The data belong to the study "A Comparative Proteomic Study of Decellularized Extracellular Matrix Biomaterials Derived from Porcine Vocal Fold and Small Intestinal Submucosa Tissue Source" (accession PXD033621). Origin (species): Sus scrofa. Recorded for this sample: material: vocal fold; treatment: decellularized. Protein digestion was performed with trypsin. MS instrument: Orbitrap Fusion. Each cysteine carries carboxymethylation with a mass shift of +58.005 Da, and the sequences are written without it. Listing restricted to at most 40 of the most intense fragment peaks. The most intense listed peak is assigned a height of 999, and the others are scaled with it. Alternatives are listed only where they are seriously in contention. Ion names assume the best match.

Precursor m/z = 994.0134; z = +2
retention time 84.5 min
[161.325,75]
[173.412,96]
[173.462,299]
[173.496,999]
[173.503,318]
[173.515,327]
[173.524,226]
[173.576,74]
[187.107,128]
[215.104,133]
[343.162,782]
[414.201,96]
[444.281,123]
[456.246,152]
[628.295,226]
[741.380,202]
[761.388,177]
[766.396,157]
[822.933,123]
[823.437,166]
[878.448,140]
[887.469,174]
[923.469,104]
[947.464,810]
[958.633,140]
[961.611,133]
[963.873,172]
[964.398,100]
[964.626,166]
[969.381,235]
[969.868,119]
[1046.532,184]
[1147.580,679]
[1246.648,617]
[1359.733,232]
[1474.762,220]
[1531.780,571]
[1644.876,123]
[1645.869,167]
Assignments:
m/z 947.46: y8
m/z 343.16: b3
m/z 1147.58: y10
m/z 1246.65: y11
m/z 1531.78: y14
m/z 1359.73: y12
m/z 628.30: b6
m/z 1474.76: y13
m/z 741.38: b7
m/z 1046.53: y9
m/z 1645.87: y15 isotope
m/z 823.44: y15^2 isotope
m/z 766.40: y14^2
m/z 456.25: b4
m/z 878.45: y16-17^2
m/z 215.10: b2
m/z 187.11: a2
m/z 1644.88: y15
m/z 444.28: y4
m/z 822.93: y15^2
m/z 414.20: internal QIGD
Likeliest peptide: DVQIGDIVTVGECRPLSK 99%
Mods: only the fixed ones
Formula: C84H143N23O30S
Intensity explained: 61%
Bond coverage: 10 of 17
Protein's organism: Sus scrofa